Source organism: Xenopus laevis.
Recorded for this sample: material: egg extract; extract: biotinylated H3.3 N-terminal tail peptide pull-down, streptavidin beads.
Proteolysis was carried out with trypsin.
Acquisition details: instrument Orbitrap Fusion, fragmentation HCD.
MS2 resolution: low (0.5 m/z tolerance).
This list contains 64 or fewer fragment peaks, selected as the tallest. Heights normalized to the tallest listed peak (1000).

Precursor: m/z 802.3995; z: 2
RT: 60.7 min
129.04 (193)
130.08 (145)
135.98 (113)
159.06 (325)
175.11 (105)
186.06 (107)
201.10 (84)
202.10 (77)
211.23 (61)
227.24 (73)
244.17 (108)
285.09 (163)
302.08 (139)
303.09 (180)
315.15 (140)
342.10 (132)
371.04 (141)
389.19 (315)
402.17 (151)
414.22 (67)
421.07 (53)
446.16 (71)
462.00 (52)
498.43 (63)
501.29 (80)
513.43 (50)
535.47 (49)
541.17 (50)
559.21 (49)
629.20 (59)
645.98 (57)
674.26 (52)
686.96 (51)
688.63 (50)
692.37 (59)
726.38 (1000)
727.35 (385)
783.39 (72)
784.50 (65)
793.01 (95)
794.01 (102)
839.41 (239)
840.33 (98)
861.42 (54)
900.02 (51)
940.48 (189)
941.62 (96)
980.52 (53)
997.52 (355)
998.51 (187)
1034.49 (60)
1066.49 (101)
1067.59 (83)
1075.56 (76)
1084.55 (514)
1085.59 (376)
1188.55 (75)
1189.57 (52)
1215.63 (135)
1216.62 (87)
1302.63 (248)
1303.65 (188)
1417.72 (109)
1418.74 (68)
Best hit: WDSMSGTLPQVVQR
Reliability: firm
Formula: C69H110N20O22S
Mass error: +1.3 ppm
Bonds covered: 13 of 13
Precursor neutral mass: 1602.784 Da
Order not fixed by the main ion series: none
Marked peaks: 175.11: y1, 285.09: y2-H2O, 302.08: b2, 303.09: y2, 371.04: b3-H2O, 389.19: b3, 402.17: y3, 501.29: y4, 629.20: y5, 726.38: y6, 727.35: y6 M+1, 839.41: y7, 840.33: y7 M+1, 940.48: y8, 941.62: y8 M+1, 980.52: y9-NH3, 997.52: y9, 998.51: y9 M+1, 1066.49: y10-H2O, 1067.59: y10-H2O M+1, 1084.55: y10, 1085.59: y10 M+1, 1215.63: y11, 1216.62: y11 M+1, 1302.63: y12, 1303.65: y12 M+1, 1417.72: y13, 1418.74: y13 M+1